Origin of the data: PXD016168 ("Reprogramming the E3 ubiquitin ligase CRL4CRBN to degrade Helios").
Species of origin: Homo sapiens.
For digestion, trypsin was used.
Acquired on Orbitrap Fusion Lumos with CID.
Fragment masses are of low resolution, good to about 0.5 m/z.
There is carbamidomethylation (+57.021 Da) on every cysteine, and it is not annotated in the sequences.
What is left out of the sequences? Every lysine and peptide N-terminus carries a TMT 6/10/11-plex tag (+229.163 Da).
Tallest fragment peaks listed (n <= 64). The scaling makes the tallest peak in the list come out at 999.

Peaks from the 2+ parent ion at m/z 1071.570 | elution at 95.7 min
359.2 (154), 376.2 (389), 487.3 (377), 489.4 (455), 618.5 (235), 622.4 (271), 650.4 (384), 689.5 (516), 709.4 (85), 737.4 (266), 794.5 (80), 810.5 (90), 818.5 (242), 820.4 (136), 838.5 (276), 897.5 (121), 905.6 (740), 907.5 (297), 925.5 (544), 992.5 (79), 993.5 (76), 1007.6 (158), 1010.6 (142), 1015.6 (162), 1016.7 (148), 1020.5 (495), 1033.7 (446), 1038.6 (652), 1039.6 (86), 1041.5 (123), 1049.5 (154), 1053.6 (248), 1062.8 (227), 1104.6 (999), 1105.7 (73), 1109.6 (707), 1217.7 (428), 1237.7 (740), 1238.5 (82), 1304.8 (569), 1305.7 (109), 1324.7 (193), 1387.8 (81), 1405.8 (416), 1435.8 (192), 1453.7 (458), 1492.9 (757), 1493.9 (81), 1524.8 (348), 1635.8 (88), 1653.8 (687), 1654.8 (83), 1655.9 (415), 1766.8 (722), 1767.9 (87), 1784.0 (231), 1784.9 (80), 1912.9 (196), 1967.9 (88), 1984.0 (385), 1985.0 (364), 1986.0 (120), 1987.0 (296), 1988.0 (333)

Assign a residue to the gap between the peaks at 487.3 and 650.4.
The gap amounts to 163.1; the matching residue is tyrosine (Y) at residue mass 163.1.

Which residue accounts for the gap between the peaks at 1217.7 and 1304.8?
Gap 87.1: serine (S), residue mass 87.0.

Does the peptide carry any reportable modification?
No reportable modification.

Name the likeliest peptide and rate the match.
1. EQYSTSLAQSEAELK	99%

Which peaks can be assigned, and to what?
376.2 -> y1 +K, 489.4 -> y2 +L, 618.5 -> y3 +E, 689.5 -> y4 +A, 818.5 -> y5 +E, 905.6 -> y6 +S, 1033.7 -> y7 +Q, 1104.6 -> y8 +A, 1217.7 -> y9 +L, 1304.8 -> y10 +S, 1405.8 -> y11 +T, 1492.9 -> y12 +S, 1655.9 -> y13 +Y, 1784.0 -> y14 +Q, 359.2 -> b1 +E, 487.3 -> b2 +Q, 650.4 -> b3 +Y, 737.4 -> b4 +S, 838.5 -> b5 +T, 925.5 -> b6 +S, 1038.6 -> b7 +L, 1109.6 -> b8 +A, 1237.7 -> b9 +Q, 1324.7 -> b10 +S, 1453.7 -> b11 +E, 1524.8 -> b12 +A, 1653.8 -> b13 +E, 1766.8 -> b14 +L, 1015.6 -> y7-18, 1387.8 -> y11-18, 820.4 -> b5-18, 907.5 -> b6-18, 1020.5 -> b7-18, 1435.8 -> b11-18, 1635.8 -> b13-18, 622.4 -> a3, 709.4 -> a4, 810.5 -> a5, 897.5 -> a6, 1010.6 -> a7, 1062.8 -> parent-18(2+), 1039.6 -> b7 M+1, 1105.7 -> y8 M+1, 1238.5 -> b9 M+1, 1305.7 -> y10 M+1, 1493.9 -> y12 M+1, 1654.8 -> b13 M+1, 1767.9 -> b14 M+1, 1784.9 -> y14 M+1

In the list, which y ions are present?
y1, y2, y3, y4, y5, y6, y7, y8, y9, y10, y11, y12, y13 and y14.

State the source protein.
Microtubule-actin cross-linking factor 1, isoforms 1/2/3/4/5 (MACF1, Q9UPN3), residues 3861 to 3875.

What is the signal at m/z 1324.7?
Identity of m/z 1324.7: b10 - the first 10 residues (EQYSTSLAQS), charge 1+.